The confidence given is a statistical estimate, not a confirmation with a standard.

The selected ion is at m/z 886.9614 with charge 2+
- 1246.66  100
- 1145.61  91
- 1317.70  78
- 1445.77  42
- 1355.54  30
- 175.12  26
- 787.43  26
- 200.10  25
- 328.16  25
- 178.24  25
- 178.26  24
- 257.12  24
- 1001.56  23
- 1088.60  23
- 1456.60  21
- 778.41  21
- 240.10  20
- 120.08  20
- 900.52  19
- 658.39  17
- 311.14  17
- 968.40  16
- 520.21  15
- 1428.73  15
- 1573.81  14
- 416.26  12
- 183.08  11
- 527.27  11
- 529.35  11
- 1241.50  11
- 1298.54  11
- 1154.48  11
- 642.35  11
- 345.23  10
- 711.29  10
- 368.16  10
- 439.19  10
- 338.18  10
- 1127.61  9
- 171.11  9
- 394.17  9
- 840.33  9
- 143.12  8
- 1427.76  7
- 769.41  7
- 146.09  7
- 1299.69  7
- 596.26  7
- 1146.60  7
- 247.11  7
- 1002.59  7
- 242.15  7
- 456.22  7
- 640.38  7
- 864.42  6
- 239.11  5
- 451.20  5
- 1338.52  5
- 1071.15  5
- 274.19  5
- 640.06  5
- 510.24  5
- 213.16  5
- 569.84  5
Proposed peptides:
* AQQQATGSTIEELAAVR - firm
Matched intensity: 64%
Cleavages seen: 15 of 16
Precursor neutral mass: 1771.908 Da
Assignments: 175.12 (y(1)), 183.08 (b(2)-NH3), 200.10 (b(2)), 242.15 (internal AAV), 257.12 (internal QQ), 274.19 (y(2)), 311.14 (b(3)-NH3), 328.16 (b(3)), 345.23 (y(3)), 416.26 (y(4)), 439.19 (b(4)-NH3), 456.22 (b(4)), 529.35 (y(5)), 640.38 (y(6)-H2O), 658.39 (y(6)), 778.41 (y(15)-H2O++), 787.43 (y(7)), 900.52 (y(8)), 1001.56 (y(9)), 1088.60 (y(10)), 1127.61 (y(11)-H2O), 1145.61 (y(11)), 1246.66 (y(12)), 1299.69 (y(13)-H2O), 1317.70 (y(13)), 1428.73 (y(14)-NH3), 1445.77 (y(14)), 1573.81 (y(15))
Probably mixed in: VAFTGGSWQEDEEYR (2+), giving 171.11 (b(2)), 338.18 (y(2)), 711.29 (y(5)), 840.33 (y(6)), 968.40 (y(7)), 1154.48 (y(8)), 1241.50 (y(9)), 1355.54 (y(11)), 1456.60 (y(12))

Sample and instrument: The sample originates from Moorella thermoacetica ATCC 39073. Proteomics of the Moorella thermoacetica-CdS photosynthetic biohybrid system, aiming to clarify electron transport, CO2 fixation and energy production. Recorded for this sample: strain: ATCC 39073. Protease used: trypsin. Which instrument and fragmentation? Orbitrap Fusion Lumos and HCD.